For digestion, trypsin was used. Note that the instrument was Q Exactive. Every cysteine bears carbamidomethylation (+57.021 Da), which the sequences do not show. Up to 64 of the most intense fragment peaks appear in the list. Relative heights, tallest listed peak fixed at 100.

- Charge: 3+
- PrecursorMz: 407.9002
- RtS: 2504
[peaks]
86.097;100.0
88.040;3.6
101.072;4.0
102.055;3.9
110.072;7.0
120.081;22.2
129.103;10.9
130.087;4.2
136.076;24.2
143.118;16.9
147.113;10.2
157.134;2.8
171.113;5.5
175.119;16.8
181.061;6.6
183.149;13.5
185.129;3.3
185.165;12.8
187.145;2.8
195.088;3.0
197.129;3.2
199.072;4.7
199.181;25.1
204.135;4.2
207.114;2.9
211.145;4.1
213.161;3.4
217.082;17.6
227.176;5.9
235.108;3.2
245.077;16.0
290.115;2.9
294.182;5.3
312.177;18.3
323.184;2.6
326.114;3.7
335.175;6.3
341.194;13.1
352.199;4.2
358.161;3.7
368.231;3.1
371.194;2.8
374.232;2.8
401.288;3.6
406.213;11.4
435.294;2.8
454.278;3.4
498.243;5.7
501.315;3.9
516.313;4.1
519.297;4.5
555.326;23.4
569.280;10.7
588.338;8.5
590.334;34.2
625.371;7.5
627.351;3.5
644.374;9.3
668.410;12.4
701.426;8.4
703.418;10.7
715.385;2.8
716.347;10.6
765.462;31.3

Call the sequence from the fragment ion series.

The precursor sits at m/z 407.9002 with charge 3+, so the neutral mass is 1220.679 Da.

y ladder (C-terminus first), start = water + proton (19.018):
y1 147.113: +128.095 = K
y2 204.135: +57.022 = G
y3 341.194: +137.059 = H
y4 454.278: +113.084 = L/I
y5 555.326: +101.048 = T
y6 668.410: +113.084 = L/I
y7 765.462: +97.052 = P
Last y ion to whole peptide (MH+): 456.22 = a gap of unknown composition

b series from the N-terminal end, starting value H+ (1.007):
b2 245.077: +244.070 = a gap, perhaps D + E, or M(+15.99) + P
b3 358.161: +113.084 = L/I

Given the precursor mass, the b ion at 358.161 and the y ion at 765.462 break bonds that are 99.07 apart: V

These singly charged ions give only part of the sequence: [244.070]LVPLTLHGK. I and L are not distinguished.

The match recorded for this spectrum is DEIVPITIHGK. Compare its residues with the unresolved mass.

Gap 244.070 -> DE (244.070)
Total: 1220.676 Da calculated, 1220.679 Da from the precursor.

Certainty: very strong
Annotation: y1+ (147.113), y2+ (204.135), y3+ (341.194), y4+ (454.278), y5+ (555.326), y6+ (668.410), y7+ (765.462), b2+ (245.077), b3+ (358.161), y1-H2O+ (129.103), y1-NH3+ (130.087), y3-H2O+ (323.184), y7-H2O++ (374.232), a1+ (88.040), a2+ (217.082), int(TIH) (352.199), L/I immonium (86.097), E immonium (102.055), H immonium (110.072)
Likely interfering peptide: IIAIAGMK, charge 2, m/z 408.75; its peaks: b2+ (227.176), y3+ (335.175), y4+ (406.213), y5+ (519.297), y6+ (590.334), y7+ (703.418)